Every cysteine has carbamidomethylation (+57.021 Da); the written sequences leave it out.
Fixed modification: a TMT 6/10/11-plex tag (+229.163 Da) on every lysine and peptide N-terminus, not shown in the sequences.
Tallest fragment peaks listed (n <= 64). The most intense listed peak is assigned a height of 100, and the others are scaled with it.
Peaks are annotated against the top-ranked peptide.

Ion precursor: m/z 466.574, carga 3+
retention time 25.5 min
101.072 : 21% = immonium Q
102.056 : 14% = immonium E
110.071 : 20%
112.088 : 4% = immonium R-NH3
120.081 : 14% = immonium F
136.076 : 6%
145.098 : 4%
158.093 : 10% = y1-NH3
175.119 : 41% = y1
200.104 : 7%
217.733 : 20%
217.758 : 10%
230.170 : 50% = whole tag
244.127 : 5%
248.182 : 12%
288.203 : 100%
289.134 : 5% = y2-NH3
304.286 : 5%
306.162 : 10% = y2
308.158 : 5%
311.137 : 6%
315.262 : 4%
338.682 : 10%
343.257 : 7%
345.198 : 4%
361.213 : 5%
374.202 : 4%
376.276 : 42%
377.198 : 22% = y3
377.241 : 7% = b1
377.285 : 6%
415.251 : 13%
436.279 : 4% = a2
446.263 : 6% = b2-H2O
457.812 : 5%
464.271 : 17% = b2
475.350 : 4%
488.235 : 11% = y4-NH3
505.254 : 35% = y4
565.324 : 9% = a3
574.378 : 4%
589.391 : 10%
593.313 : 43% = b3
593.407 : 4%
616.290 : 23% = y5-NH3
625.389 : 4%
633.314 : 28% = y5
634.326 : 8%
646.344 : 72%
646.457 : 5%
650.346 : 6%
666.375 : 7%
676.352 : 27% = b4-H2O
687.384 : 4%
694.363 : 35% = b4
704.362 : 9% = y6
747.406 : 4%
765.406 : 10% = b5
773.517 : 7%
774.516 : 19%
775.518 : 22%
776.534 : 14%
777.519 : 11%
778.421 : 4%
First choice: FSETAQQAMR
Conf.: 99%
Not ruled out: none in contention
Mods: only the fixed ones; Formula: C56[13C]4H97N16[15N]O19S; Cleavages seen: 9 of 9; Protein match: Lysosomal alpha-glucosidase (Gaa, Q6P7A9); Residues: 687-696; Observed mass: 1396.700 Da; Order not shown by the fragments: none

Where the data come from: Sample species: Rattus norvegicus. Sample conditions: material: adenohypophysis; multiplexed conditions: negative control and GnRH (gonadorelin) treated. Proteolytic enzyme: trypsin. Instrument: Q Exactive HF; fragmentation: HCD.